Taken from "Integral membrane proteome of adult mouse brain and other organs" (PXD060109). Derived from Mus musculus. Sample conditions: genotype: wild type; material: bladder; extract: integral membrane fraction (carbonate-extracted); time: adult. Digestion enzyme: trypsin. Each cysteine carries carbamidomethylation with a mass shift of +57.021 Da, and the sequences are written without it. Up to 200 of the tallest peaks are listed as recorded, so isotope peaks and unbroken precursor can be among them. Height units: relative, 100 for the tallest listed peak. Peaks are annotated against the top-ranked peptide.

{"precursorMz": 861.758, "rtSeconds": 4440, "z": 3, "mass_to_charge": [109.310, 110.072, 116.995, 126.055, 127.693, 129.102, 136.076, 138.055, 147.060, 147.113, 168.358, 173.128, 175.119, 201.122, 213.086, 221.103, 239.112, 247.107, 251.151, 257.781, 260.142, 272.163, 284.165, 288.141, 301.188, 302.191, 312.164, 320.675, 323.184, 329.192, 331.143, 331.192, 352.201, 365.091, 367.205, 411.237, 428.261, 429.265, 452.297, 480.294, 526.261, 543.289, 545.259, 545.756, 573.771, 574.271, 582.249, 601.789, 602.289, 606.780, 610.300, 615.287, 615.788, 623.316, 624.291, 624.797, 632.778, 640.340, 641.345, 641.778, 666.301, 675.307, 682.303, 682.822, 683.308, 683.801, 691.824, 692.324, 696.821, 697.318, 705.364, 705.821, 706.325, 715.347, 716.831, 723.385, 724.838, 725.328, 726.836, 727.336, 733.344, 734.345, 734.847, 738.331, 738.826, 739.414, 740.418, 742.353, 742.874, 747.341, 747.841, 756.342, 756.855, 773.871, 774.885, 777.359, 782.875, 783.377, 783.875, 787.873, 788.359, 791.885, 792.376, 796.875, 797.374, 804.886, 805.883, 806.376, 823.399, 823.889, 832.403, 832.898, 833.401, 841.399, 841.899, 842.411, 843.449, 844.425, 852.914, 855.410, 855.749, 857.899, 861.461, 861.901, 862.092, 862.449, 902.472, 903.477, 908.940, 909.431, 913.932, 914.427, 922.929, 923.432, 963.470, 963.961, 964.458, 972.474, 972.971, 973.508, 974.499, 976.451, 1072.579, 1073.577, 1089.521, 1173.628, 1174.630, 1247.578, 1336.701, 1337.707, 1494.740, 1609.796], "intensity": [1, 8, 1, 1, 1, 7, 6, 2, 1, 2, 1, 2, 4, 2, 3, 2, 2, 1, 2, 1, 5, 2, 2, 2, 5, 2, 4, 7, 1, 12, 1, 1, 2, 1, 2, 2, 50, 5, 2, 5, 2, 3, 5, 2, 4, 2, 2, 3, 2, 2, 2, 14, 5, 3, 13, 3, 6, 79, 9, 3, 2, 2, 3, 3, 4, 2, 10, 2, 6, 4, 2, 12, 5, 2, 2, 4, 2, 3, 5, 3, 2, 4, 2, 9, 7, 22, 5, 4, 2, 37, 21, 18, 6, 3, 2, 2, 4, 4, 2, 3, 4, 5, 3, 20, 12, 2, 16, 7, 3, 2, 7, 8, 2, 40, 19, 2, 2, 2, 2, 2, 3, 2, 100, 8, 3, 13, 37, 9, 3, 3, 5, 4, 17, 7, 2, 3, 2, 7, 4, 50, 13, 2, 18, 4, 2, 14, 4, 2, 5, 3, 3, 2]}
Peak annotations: y1 +R (175.119); y3 +PG (329.192); y4 +V (428.261); y5 +D (543.289); y6 +P (640.340); y6²⁺ (320.675); y7 +V (739.414); y8 +Y (902.472); y9 +A (973.508); y10 +V (1072.579); y11 +T (1173.628); y12 +Y (1336.701); y14 +GT (1494.740); y15 +D (1609.796); b3 +KTH (367.205); b4 +I (480.294); b6 +QD (723.385); b9 +NHD (1089.521); b9²⁺ (545.259); b10²⁺ +G (573.771); b11 +T (1247.578); b11²⁺ (624.291); b12²⁺ +Y (705.821); b13²⁺ +T (756.342); b14²⁺ +V (805.883); b15²⁺ +A (841.399); b16²⁺ +Y (922.929); b17²⁺ +V (972.474); y3-NH3 (312.164); y4-NH3 (411.237); y5-NH3 (526.261); y6-NH3 (623.316); b6-H2O (705.364); b11-H2O²⁺ (615.287); b12-H2O²⁺ (696.821); b13-H2O²⁺ (747.341); b14-H2O²⁺ (796.875); b15-H2O²⁺ (832.403); b15-NH3²⁺ (832.898); b16-H2O²⁺ (913.932); b17-H2O²⁺ (963.470); a4 (452.297); internal TV-CO (173.128); internal TV (201.122); internal PD (213.086); internal TH-H2O (221.103); internal TH (239.112); internal HI (251.151); internal THI (352.201); imm H (110.072); imm Y (136.076); y4 isotope (429.265); b9²⁺ isotope (545.756); b10²⁺ isotope (574.271); b11-H2O²⁺ isotope (615.788); b11²⁺ isotope (624.797); y6 isotope (641.345); b12-H2O²⁺ isotope (697.318); b12²⁺ isotope (706.325); y7 isotope (740.418); b13-H2O²⁺ isotope (747.841); b14-H2O²⁺ isotope (797.374); b15-NH3²⁺ isotope (833.401); b15²⁺ isotope (841.899); y8 isotope (903.477); b16-H2O²⁺ isotope (914.427); b16²⁺ isotope (923.432); b17²⁺ isotope (972.971); y10 isotope (1073.577); y11 isotope (1174.630); y12 isotope (1337.707)
Assignment: KTHIQDNHDGTYTVAYVPDVPGR
Probability: 0.99
Formula: C113H171N33O37
Monoisotopic mass: 2582.2514 Da
Matched intensity: 67%
Cleavages seen: 17 of 22
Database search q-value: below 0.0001
Protein's organism: Mus musculus